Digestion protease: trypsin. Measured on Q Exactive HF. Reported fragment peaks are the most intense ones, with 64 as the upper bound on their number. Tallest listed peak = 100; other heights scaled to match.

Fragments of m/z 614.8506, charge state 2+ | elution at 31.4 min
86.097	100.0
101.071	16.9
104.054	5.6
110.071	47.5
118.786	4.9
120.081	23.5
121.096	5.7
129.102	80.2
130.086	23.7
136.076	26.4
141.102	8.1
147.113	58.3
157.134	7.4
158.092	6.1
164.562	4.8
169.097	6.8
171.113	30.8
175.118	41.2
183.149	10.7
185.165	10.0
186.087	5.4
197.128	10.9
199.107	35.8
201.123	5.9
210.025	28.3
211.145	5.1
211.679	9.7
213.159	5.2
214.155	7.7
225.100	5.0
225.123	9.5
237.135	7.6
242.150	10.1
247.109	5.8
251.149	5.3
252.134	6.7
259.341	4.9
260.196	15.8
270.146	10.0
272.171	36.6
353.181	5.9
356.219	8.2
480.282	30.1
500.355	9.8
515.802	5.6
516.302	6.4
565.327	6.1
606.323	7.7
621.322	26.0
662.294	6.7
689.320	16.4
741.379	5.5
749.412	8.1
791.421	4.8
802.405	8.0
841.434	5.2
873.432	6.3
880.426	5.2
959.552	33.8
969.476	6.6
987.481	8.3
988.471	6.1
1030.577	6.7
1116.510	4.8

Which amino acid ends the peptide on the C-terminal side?
K = lysine.

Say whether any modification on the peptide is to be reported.
Negative.

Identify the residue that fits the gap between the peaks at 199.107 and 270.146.
The peaks are 71.039 apart, matching alanine (A) with residue mass 71.037.

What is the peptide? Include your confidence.
1. TPAPIKPEFTK: very strong, 98%

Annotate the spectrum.
86.097 = L/I immonium | 129.102 = y1-H2O | 147.113 = y1 | 199.107 = b2 | 959.552 = y8 | 171.113 = a2 | 480.282 = b5 | 621.322 = y5 | 130.086 = y1-NH3 | 120.081 = F immonium | 183.149 = int PI-CO | 242.150 = a3 | 270.146 = b3 | 141.102 = int PA-CO | 749.412 = y6 | 169.097 = int PA | 252.134 = b3-H2O | 516.302 = y9²⁺ iso1 | 515.802 = y9²⁺ | 211.145 = int PI

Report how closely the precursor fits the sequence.
Theoretical m/z 614.8504; mass error +0.3 ppm.

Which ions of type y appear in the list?
y1, y5, y6, y8 and y9.

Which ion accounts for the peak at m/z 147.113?
m/z 147.113 represents y1, namely the last residue (K), charge 1+.